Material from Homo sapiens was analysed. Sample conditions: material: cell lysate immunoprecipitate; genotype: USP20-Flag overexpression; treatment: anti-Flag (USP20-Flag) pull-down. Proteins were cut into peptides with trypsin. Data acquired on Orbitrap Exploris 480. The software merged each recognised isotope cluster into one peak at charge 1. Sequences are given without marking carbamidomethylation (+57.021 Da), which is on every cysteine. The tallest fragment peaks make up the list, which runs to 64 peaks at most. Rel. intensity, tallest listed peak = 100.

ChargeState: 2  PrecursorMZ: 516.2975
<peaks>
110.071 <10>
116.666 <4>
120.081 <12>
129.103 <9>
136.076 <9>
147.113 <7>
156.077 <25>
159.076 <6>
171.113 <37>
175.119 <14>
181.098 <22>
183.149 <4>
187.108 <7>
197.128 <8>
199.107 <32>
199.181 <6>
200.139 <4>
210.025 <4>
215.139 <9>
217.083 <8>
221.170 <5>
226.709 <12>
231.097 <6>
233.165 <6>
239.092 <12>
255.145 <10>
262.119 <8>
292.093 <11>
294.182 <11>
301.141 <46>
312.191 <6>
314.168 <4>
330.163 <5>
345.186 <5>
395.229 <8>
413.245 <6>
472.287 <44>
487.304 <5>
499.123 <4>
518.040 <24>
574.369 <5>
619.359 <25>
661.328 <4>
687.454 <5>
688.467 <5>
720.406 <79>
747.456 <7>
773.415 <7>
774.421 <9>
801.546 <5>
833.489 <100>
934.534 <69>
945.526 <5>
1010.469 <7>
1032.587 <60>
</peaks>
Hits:
  PTLTFPISR [near certain, 99%]
Modifications: none | Precursor mass error: -0.7 ppm | Matched intensity: 56% | Cleavages seen: 6 of 8 | Protein: Phosphorylase b kinase regulatory subunit alpha, liver isoform (PHKA2, P46019) | Position in protein: 560-568 | Organism: Homo sapiens | Measured neutral mass: 1030.580 Da
Assignments:
<peaks>
110.071 <10> [unknown]
116.666 <4> [unknown]
120.081 <12> [immonium F]
129.103 <9> [unknown]
136.076 <9> [unknown]
147.113 <7> [unknown]
156.077 <25> [unknown]
159.076 <6> [unknown]
171.113 <37> [a2]
175.119 <14> [y1]
181.098 <22> [b2-H2O]
183.149 <4> [unknown]
187.108 <7> [unknown]
197.128 <8> [int(TL-H2O)]
199.107 <32> [b2]
199.181 <6> [unknown]
200.139 <4> [unknown]
210.025 <4> [unknown]
215.139 <9> [int(TL)]
217.083 <8> [unknown]
221.170 <5> [unknown]
226.709 <12> [unknown]
231.097 <6> [unknown]
233.165 <6> [unknown]
239.092 <12> [unknown]
255.145 <10> [unknown]
262.119 <8> [unknown]
292.093 <11> [unknown]
294.182 <11> [b3-H2O]
301.141 <46> [unknown]
312.191 <6> [b3]
314.168 <4> [unknown]
330.163 <5> [unknown]
345.186 <5> [unknown]
395.229 <8> [b4-H2O]
413.245 <6> [b4]
472.287 <44> [y4]
487.304 <5> [unknown]
499.123 <4> [unknown]
518.040 <24> [unknown]
574.369 <5> [unknown]
619.359 <25> [y5]
661.328 <4> [unknown]
687.454 <5> [unknown]
688.467 <5> [unknown]
720.406 <79> [y6]
747.456 <7> [unknown]
773.415 <7> [unknown]
774.421 <9> [unknown]
801.546 <5> [unknown]
833.489 <100> [y7]
934.534 <69> [y8]
945.526 <5> [unknown]
1010.469 <7> [unknown]
1032.587 <60> [unknown]
</peaks>